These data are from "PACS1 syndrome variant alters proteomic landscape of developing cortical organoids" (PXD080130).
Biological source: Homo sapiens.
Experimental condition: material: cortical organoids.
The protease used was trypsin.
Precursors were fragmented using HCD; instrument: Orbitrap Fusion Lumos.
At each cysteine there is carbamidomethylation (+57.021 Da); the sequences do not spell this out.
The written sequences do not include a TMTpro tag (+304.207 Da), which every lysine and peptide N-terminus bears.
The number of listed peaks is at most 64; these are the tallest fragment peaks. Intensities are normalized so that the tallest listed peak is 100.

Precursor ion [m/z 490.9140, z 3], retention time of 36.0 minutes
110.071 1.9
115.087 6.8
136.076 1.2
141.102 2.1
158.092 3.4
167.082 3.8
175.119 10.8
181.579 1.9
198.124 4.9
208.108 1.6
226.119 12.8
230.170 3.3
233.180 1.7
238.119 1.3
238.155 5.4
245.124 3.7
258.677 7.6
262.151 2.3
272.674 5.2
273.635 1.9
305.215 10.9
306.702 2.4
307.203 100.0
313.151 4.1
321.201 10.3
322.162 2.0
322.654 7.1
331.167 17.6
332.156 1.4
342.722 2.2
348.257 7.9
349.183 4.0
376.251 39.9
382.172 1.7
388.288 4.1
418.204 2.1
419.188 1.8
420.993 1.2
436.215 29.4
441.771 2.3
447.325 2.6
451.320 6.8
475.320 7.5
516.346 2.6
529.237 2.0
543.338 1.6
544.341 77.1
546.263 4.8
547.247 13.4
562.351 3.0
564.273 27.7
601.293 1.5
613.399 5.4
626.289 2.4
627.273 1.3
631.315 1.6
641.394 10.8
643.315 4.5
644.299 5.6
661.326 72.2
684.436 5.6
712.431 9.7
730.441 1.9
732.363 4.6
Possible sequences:
- AVS[Phospho]PAPQSSSR [99%]
Molecular formula: C52[13C]7H101N16[15N]2O23P
Intensity explained: 67%
Backbone bonds with an ion: 9 of 10
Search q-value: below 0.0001
Protein: Ubiquitin carboxyl-terminal hydrolase 36 (USP36, Q9P275)
Protein's organism: Homo sapiens
Precursor neutral mass: 1469.720 Da
Interpreted peaks: b3-H3PO4 544.341, y6 661.326, b1 376.251, y4 436.215, y5 564.273, y6²⁺ 331.167, y5-NH3 547.247, internal-PQ 226.119, cleaved tag 305.215, y1 175.119, b4-H3PO4 641.394, b5-H3PO4 712.431, a1 348.257, b2 475.320, y6-NH3²⁺ 322.654, y6-NH3 644.299, internal-PQ-CO 198.124, y5-H2O 546.263, y7 732.363, y6-H2O 643.315, internal-PQS 313.151, y3 349.183, y2-NH3 245.124, y1-NH3 158.092, a2 447.325, y2 262.151, y4-H2O 418.204, y6-H2O²⁺ 322.162, y5-H2O²⁺ 273.635, y4-NH3 419.188, y3-NH3 332.156